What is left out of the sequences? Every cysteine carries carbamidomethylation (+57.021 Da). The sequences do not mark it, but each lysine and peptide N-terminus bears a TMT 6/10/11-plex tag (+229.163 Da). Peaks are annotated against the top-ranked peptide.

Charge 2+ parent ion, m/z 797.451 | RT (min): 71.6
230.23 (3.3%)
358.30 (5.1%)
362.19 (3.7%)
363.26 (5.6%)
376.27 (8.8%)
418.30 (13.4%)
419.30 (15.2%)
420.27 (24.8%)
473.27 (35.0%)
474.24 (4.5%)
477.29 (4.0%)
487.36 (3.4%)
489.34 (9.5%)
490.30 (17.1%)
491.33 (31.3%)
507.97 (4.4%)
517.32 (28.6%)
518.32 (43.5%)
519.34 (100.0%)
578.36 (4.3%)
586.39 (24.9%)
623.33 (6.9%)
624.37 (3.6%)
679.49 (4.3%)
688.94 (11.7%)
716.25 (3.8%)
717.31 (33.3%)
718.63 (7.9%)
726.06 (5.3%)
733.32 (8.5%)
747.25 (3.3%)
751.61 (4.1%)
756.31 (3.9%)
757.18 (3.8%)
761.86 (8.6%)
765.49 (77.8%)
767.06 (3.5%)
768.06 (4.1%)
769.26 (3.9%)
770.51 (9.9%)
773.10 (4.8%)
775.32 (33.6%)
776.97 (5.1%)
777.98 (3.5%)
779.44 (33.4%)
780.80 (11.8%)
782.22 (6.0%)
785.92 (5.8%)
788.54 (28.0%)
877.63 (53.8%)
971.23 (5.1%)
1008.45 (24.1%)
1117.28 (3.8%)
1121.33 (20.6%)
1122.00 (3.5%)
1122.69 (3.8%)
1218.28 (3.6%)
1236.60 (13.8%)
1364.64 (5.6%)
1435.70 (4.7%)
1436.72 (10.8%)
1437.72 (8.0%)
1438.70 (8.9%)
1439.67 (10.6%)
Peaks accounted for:
m/z 376.27: y(1) +K
m/z 477.29: y(2) +T
m/z 578.36: y(3) +T
m/z 679.49: y(4) +T
m/z 877.63: y(6) +PT
m/z 1008.45: y(7) +M
m/z 1121.33: y(8) +I
m/z 1236.60: y(9) +D
m/z 473.27: b(2) +QD
m/z 586.39: b(3) +I
m/z 717.31: b(4) +M
m/z 788.54: prec-H2O++
m/z 474.24: b(2) M+1
Possible sequences:
- QDIMPTTTTK	99%
PTMs: only the fixed ones
Elemental formula: C63[13C]8H122N14[15N]2O22S
Theoretical neutral mass: 1592.8849 Da
Matched intensity: 28%
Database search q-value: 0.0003
Protein: Stonin-2 (STON2, Q8WXE9)
Protein positions: 629-638
Protein's organism: Homo sapiens
Neutral mass: 1592.887 Da

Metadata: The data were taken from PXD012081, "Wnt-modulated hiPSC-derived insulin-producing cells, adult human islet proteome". Material from Homo sapiens was analysed. The proteins were cleaved with trypsin. Acquisition: CID on Orbitrap Fusion. The fragment scans are low resolution (about ±0.5 m/z).